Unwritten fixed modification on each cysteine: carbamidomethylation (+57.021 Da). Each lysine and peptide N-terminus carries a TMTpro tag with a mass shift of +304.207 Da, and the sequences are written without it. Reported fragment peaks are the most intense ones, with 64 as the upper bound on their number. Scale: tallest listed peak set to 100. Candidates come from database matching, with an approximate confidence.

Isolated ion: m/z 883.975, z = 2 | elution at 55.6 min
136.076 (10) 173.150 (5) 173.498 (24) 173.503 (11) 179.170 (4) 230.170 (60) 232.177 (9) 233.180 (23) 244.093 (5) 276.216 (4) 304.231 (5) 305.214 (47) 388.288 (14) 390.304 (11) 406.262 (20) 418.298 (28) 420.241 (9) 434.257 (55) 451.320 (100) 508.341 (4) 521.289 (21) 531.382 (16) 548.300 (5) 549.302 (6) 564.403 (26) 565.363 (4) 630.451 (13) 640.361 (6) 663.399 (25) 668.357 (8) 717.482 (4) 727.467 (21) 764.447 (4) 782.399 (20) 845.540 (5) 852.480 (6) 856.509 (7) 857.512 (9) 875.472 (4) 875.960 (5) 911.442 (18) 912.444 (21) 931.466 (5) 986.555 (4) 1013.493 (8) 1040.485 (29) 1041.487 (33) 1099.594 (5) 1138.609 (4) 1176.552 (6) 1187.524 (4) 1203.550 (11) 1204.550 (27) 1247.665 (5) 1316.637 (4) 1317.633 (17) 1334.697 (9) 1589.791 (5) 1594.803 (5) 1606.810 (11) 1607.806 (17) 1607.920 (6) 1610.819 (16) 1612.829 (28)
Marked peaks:
| m/z | ion |
|---|---|
| 451.320 | y1 +K |
| 564.403 | y2 +L |
| 727.467 | y3 +Y |
| 856.509 | y4 +E |
| 1099.594 | y6 +NE |
| 434.257 | b1 +E |
| 521.289 | b2 +S |
| 668.357 | b3 +F |
| 782.399 | b4 +N |
| 911.442 | b5 +E |
| 1040.485 | b6 +E |
| 1203.550 | b7 +Y |
| 1316.637 | b8 +L |
| 420.241 | y4-NH3²⁺ |
| 406.262 | a1 |
| 640.361 | a3 |
| 136.076 | immonium Y |
| 305.214 | intact tag |
| 912.444 | b5 13C |
| 1041.487 | b6 13C |
Peptide matches:
#1 ESFNEEYLK 99%
PTMs: only the fixed ones; Elemental formula: C68[13C]14H125N13[15N]4O25; Calculated mass: 1765.9384 Da; Matched intensity: 49%; Bond coverage: 8 of 8; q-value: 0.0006; Precursor neutral mass: 1765.935 Da; Order not shown by the fragments: none

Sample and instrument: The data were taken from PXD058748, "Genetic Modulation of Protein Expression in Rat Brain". The sample under study is from Rattus norvegicus. Sample conditions: material: whole brain. The digestion used trypsin. Note that the data were acquired on Orbitrap Fusion with HCD fragmentation.